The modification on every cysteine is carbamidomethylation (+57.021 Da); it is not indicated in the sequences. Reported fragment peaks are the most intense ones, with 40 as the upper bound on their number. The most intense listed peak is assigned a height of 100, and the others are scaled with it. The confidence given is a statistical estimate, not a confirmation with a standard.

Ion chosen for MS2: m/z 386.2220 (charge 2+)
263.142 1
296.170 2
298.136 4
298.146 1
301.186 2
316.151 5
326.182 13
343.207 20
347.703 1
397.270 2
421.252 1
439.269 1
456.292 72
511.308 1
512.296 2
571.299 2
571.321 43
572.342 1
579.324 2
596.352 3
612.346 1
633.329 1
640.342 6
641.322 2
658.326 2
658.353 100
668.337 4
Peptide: LSDLPAR (99%)
Formula: C33H58N10O11
Mass error: +1.0 ppm
Matched intensity: 88%
Cleavages seen: 4 of 6
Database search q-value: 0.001
Neutral mass: 770.429 Da
Order taken from the database: P5-R7
Fragment ions:
263.142 1 unassigned
296.170 2 unassigned
298.136 4 unassigned
298.146 1 unassigned
301.186 2 unassigned
316.151 5 b3
326.182 13 y3-NH3
343.207 20 y3
347.703 1 unassigned
397.270 2 unassigned
421.252 1 unassigned
439.269 1 y4-NH3
456.292 72 y4
511.308 1 unassigned
512.296 2 unassigned
571.299 2 unassigned
571.321 43 y5
572.342 1 unassigned
579.324 2 unassigned
596.352 3 unassigned
612.346 1 unassigned
633.329 1 unassigned
640.342 6 y6-H2O
641.322 2 y6-NH3
658.326 2 unassigned
658.353 100 y6
668.337 4 unassigned

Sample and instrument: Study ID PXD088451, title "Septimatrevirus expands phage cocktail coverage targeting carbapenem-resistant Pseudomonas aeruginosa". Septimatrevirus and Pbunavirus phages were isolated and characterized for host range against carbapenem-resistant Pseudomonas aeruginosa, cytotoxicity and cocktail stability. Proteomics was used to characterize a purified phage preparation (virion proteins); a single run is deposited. Protease for the digest: trypsin. Instrument: timsTOF HT.